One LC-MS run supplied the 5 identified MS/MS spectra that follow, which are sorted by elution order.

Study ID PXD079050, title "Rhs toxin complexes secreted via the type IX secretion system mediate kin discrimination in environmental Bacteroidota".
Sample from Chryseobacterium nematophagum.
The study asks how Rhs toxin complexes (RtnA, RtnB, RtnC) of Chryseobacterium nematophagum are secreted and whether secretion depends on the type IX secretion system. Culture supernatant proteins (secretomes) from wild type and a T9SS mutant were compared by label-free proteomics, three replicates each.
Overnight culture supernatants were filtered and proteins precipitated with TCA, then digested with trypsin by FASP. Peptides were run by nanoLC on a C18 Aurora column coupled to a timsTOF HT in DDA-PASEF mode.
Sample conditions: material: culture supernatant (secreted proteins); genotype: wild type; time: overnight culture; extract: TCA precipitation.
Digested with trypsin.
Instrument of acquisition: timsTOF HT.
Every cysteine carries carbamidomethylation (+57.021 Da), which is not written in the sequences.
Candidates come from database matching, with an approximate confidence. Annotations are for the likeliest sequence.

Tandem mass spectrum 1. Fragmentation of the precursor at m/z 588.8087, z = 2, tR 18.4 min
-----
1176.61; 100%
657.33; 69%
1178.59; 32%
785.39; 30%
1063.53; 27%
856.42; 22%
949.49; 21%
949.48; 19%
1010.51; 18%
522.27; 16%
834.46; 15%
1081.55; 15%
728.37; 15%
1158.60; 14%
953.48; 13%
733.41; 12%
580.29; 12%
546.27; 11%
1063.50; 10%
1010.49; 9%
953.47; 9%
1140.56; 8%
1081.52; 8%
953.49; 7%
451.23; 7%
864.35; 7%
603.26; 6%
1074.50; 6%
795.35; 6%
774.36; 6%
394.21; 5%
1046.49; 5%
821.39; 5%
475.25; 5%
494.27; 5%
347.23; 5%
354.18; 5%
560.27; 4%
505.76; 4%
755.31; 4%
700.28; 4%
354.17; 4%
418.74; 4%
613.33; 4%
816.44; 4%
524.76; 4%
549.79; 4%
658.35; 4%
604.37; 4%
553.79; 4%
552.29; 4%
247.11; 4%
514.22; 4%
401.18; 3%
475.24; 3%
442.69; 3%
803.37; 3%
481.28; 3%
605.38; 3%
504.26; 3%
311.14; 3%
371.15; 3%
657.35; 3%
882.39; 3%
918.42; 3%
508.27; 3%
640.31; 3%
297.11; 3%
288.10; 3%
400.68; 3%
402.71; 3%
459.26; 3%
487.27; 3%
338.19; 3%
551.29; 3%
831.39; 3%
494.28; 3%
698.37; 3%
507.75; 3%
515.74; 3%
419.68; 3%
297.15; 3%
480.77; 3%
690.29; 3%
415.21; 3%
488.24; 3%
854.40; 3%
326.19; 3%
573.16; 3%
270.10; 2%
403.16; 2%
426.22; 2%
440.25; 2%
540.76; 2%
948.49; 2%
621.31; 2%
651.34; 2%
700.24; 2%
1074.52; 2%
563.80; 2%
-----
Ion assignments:
y3 +SLK	347.23
y5 +KE	604.37
y6 +E	733.41
y7 +T	834.46
y8 +D	949.49
y8++	475.24
y9 +N	1063.53
y7-H2O	816.44
y9-NH3	1046.49
prec-NH3++	580.29
prec	1176.61
Suggested sequence: LNDTEKESLK (0.90)

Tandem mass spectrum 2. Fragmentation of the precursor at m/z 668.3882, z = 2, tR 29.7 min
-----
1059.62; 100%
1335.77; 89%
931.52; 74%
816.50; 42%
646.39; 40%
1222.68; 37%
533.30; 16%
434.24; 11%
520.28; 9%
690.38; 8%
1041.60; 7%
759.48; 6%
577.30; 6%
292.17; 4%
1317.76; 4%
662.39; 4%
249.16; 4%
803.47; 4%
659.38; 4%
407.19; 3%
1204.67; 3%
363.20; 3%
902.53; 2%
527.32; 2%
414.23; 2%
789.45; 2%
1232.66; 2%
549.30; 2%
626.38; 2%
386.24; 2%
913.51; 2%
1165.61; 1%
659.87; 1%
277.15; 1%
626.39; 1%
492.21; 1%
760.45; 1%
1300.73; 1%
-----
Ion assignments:
y3 +STR	363.20
y4 +A	434.24
y5 +V	533.30
y6 +L	646.39
y7 +I	759.48
y8 +G	816.50
y9 +D	931.52
y10 +K	1059.62
y11 +Y	1222.68
b2 +IY	277.15
b4 +KD	520.28
b5 +G	577.30
b6 +I	690.38
b7 +L	803.47
b8 +V	902.53
y9-H2O	913.51
y11-H2O	1204.67
a2	249.16
a5	549.30
a6	662.39
prec-H2O++	659.38
prec-NH3++	659.87
prec	1335.77
internal-YK	292.17
internal-YKD	407.19
internal-KDGI	414.23
Suggested sequence: IYKDGILVASTR (0.99)

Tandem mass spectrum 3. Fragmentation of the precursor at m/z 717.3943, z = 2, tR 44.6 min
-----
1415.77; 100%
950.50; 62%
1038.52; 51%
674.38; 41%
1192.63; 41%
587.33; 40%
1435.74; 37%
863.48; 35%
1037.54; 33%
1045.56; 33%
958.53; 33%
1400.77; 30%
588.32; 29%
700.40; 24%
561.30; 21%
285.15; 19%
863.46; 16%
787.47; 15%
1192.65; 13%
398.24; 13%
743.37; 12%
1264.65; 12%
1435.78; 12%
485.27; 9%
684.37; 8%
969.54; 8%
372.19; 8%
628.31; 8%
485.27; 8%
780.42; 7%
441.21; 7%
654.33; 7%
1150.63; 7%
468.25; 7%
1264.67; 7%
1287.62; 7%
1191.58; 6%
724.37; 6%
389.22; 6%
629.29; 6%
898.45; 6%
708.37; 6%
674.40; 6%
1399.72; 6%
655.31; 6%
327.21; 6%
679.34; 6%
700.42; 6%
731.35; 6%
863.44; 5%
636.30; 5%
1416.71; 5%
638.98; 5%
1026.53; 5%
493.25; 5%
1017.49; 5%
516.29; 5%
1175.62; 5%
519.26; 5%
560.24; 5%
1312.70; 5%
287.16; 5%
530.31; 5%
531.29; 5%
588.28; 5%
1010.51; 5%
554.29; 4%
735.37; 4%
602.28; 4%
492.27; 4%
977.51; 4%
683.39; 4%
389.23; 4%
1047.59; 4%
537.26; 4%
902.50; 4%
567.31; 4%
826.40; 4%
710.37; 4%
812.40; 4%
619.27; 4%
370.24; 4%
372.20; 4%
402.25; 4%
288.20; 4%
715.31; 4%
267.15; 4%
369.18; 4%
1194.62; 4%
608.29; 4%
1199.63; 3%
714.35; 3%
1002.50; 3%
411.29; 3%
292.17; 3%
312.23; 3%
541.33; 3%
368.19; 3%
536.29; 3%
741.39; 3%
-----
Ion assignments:
y6	561.30
y7 +L	674.38
y8 +I	787.47
y10 +GN	958.53
y11 +S	1045.56
y12 +F	1192.63
b3 +QLF	389.22
y12-NH3	1175.62
b3-NH3	372.19
b7-NH3	743.37
Suggested sequence: QLFSGNILNAASAK (0.90)
Further peaks fit a co-eluting peptide: AVNLSSYIGQNIR, charge 2, m/z 717.89; its peaks: b3 285.15, y2 288.20, b4 398.24, b5 485.27, y4 530.31, y5 587.33, y6 700.40, b7 735.37, y7 863.48, y9 1037.54, y10 1150.63, y11 1264.67

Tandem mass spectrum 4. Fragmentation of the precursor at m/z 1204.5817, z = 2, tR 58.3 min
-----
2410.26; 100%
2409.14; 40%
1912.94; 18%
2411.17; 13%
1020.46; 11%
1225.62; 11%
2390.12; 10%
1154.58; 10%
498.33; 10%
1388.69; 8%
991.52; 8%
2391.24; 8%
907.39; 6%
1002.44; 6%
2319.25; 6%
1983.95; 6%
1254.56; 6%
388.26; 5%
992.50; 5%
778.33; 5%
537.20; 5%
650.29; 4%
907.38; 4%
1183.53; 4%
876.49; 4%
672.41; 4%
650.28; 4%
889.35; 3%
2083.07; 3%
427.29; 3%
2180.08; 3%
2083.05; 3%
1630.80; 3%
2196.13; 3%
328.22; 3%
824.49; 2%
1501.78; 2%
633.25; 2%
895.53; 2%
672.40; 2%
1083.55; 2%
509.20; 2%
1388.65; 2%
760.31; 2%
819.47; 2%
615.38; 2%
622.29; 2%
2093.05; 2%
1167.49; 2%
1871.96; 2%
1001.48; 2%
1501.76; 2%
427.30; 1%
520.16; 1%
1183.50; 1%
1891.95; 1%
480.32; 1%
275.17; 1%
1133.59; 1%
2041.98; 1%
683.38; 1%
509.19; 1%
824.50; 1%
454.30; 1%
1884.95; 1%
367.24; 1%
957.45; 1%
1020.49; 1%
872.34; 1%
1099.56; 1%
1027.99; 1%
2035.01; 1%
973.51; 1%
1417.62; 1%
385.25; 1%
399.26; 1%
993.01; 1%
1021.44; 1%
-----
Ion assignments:
y2 +QK	275.17
y3 +I	388.26
y5 +NI	615.38
y6 +G	672.41
y7 +F	819.47
y8 +G	876.49
y9 +D	991.52
y10 +Y	1154.58
y11 +A	1225.62
y12 +Y	1388.69
y13 +I	1501.78
y14 +E	1630.80
y16 +LQ	1871.96
y17 +Y	2035.01
b5	537.20
b6 +L	650.28
b7 +Q	778.33
b8 +E	907.38
b9 +I	1020.46
b10 +Y	1183.53
b11 +A	1254.56
b12 +Y	1417.62
y9-H2O	973.51
b5-NH3	520.16
b6-NH3	633.25
a5	509.20
a6	622.29
Suggested sequence: DNSGYLQEIYAYDGFGNIIQK (0.99)

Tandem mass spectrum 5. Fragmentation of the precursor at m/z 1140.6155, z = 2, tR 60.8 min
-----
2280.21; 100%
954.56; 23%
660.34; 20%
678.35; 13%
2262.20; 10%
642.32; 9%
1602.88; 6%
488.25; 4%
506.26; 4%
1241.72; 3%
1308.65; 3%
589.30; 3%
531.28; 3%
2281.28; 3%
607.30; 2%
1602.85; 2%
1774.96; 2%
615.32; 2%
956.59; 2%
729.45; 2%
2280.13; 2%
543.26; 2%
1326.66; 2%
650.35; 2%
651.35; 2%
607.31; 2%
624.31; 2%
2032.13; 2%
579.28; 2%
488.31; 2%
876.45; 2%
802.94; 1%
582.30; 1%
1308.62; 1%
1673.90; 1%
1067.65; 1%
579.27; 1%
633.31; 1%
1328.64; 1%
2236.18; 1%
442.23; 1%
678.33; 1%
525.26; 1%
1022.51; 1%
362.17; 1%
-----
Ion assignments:
y4	488.31
y6 +LQ	729.45
y9 +PGA	954.56
y10 +I	1067.65
y12 +SS	1241.72
y15 +PTY	1602.88
y16 +A	1673.90
y17 +T	1774.96
y20 +GTV	2032.13
b5	506.26
b6 +T	607.31
b7 +A	678.35
b9 +PT	876.45
b13	1326.66
b5-H2O	488.25
b6-H2O	589.30
b7-H2O	660.34
b13-H2O	1308.65
a7	650.35
prec	2280.21
internal-PTY	362.17
Suggested sequence: FTGTVTAPTYSSIPGALQDILK (0.90)